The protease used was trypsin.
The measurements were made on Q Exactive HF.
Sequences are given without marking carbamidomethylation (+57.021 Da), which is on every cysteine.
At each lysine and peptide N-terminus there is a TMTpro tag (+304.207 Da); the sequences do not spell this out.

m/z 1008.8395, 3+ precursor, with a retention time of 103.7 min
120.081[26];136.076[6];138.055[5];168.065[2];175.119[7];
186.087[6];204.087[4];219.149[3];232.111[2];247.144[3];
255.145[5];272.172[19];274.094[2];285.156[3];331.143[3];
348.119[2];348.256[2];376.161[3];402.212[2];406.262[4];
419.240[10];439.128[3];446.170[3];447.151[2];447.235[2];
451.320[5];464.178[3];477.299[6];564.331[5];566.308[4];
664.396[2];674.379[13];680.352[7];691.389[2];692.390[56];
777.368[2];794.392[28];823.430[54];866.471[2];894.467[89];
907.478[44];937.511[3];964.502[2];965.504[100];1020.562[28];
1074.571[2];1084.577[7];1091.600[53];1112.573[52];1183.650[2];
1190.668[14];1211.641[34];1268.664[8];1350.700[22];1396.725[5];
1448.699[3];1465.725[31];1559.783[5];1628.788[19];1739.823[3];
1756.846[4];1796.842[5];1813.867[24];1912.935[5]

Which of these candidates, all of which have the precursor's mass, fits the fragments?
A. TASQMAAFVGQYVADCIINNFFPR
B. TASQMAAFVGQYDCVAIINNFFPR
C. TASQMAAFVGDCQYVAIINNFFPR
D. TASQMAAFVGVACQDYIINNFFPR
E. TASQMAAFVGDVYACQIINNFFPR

B, peptide TASQMAAFVGQYDCVAIINNFFPR. For the b and y ions, the match counts are 25 for A, 28 for B, 23 for C, 21 for D and 21 for E.

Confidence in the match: secure, 99%
Annotation: b7 965.504, b6 894.467, b4 692.390, b5 823.430, y9 1091.600, b8 1112.573, y7 907.478, b9 1211.641, y12 1465.725, y8 1020.562, y6 794.392, imm F 120.081, y15 1813.867, y11 1350.700, y2 272.172, y13 1628.788, y10 1190.668, b4-H2O 674.379, y3 419.240, b10 1268.664, a8 1084.577, y5 680.352, y1 175.119, b2 477.299, imm Y 136.076, int(GQ) 186.087, b12 1559.783, y2-NH3 255.145, y16 1912.935, y15-NH3 1796.842, b11 1396.725, b3 564.331, y4 566.308, y14 1756.846, b1 406.262, int(DCVA) 446.170, int(FV-CO) 219.149, int(VGQ) 285.156, int(YDC) 439.128, int(NNF) 376.161, a7 937.511, int(QMA) 331.143, int(FV) 247.144, int(GQYD) 464.178, y14-NH3 1739.823, y12-NH3 1448.699, y9-NH3 1074.571, a6 866.471, y6-NH3 777.368, a4 664.396, y3-NH3 402.212, a9 1183.650